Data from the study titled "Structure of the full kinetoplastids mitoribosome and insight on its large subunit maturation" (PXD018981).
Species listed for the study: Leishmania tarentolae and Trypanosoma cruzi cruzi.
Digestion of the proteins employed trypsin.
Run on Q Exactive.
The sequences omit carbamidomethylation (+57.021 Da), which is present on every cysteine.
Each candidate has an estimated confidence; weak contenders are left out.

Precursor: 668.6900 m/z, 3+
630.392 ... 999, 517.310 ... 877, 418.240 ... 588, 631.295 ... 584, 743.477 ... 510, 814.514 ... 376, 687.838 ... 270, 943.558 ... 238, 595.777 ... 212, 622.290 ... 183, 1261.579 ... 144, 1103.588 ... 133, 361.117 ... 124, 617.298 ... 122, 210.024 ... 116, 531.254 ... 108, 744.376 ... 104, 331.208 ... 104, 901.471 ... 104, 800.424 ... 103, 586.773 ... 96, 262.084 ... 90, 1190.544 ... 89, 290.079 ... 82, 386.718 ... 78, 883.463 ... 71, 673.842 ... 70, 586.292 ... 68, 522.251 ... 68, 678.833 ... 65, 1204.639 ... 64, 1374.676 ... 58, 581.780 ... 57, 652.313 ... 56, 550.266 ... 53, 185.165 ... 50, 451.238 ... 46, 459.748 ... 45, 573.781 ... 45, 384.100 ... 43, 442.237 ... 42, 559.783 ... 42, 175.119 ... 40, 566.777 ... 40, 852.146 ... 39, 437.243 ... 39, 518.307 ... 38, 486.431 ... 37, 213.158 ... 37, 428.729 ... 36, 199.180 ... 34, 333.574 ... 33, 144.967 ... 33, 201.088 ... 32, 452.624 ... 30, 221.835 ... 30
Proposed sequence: N(deam)GKRETLTCEALLVSVGR
Match probability: 95%
Modifications: deamidation on N1
Calculated mass: 2003.0470 Da
Precursor error: +0.6 ppm
Share of listed intensity explained: 86%
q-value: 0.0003
Matched peaks:
mz,ion
175.12,y1
185.17,int. LV-CO
201.09,int. EA
213.16,int. LV
262.08,int. TC
290.08,int. CE
331.21,y3
361.12,int. CEA
418.24,y4
442.24,b8-H2O++
451.24,b8++
517.31,y5
522.25,b9-H2O++
531.25,b9++
586.29,b5
586.77,b10-H2O++
595.78,b10++
622.29,b11-H2O++
630.39,y6
631.30,b11++
678.83,b12-H2O++
687.84,b12++
743.48,y7
744.38,b13++
800.42,b7
814.51,y8
883.46,b8-H2O
901.47,b8
943.56,y9
1103.59,y10
1190.54,b10
1204.64,y11
1261.58,b11
1374.68,b12